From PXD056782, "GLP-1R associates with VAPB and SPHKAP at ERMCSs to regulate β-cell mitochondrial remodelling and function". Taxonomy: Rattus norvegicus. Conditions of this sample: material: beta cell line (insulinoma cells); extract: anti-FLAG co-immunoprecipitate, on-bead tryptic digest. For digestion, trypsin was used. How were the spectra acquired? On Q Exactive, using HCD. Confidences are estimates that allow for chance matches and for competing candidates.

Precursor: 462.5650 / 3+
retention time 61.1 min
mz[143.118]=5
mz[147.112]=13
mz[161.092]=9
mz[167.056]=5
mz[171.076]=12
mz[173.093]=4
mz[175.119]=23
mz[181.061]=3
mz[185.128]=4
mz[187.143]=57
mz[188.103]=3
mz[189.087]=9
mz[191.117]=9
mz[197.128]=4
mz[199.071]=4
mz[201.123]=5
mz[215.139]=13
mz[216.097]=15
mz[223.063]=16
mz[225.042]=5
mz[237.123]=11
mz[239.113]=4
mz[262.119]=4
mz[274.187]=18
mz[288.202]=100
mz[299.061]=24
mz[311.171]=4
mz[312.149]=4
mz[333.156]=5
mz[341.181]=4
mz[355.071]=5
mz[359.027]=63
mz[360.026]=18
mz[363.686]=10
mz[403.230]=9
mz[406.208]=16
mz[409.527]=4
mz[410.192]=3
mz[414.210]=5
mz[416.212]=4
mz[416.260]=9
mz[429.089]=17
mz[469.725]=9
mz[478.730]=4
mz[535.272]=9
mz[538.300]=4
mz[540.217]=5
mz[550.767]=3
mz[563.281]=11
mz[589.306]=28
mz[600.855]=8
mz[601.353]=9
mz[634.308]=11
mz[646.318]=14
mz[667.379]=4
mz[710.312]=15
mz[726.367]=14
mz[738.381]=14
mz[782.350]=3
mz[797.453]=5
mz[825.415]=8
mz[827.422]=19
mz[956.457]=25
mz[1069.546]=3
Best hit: TNTLETHWDIR
ID confidence: almost certain
Mods: none; Elemental formula: C60H92N18O20; Calculated monoisotopic mass: 1384.6735 Da; Precursor error: -0.3 ppm; Intensity explained: 38%; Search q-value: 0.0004; Source protein: Serum response factor-binding protein 1 (Srfbp1, Q66H19); Protein positions: 330-340; Precursor neutral mass: 1384.673 Da; Residues whose order the peaks leave open: T1-N2
Fragment matches: y1+ (175.119); a2+ (188.103); b2-NH3+ (199.071); b2+ (216.097); y2+ (288.202); y5++ (363.686); y3+ (403.230); y6++ (414.210); y7-H2O++ (469.725); y7++ (478.730); y8++ (535.272); int THWD (540.217); y4+ (589.306); y10-NH3++ (634.308); y5+ (726.367); y6+ (827.422); y7+ (956.457); y8+ (1069.546)